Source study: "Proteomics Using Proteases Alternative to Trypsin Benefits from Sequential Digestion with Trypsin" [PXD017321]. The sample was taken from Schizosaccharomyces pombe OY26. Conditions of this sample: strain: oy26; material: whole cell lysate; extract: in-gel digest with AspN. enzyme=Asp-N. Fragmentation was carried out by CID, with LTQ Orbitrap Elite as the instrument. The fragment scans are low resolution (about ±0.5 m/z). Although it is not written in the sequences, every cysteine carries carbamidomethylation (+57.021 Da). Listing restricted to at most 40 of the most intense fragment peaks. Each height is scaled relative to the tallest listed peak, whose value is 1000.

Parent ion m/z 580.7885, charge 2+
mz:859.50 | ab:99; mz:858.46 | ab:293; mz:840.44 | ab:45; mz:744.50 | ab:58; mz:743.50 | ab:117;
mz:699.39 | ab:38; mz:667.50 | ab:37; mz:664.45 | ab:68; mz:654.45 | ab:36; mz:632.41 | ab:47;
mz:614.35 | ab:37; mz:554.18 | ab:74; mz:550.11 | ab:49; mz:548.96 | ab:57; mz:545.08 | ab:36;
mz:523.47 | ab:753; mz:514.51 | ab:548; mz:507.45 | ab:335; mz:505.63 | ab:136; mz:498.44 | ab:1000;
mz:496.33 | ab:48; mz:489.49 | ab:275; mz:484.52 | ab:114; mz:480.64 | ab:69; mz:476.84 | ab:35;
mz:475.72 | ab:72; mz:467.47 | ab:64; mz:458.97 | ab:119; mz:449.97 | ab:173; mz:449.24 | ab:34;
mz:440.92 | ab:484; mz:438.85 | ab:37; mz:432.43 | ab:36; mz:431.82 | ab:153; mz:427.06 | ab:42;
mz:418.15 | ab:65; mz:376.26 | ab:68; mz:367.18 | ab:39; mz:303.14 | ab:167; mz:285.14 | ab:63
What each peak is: 285.14 -> y2-18; 303.14 -> y2; 418.15 -> y3; 449.97 -> y7-18(2+); 458.97 -> y7(2+); 498.44 -> b8(2+); 514.51 -> y8-18(2+); 523.47 -> y8(2+); 614.35 -> y5-18; 632.41 -> y5; 743.50 -> b6; 744.50 -> b6 13C; 840.44 -> b7-18; 858.46 -> b7; 859.50 -> b7 13C
Peptide: DERKTIDHF (0.99)
Mods: none
Formula: C50H77N15O17
Calculated monoisotopic mass: 1159.5622 Da
Cleavages seen: 6 of 8
Source protein: Probable NAD-specific glutamate dehydrogenase (gdh2, Q9USN5)
Protein positions: 822-830
Organism: Schizosaccharomyces pombe
Stretches of unproven order: R3-K4, T5-I6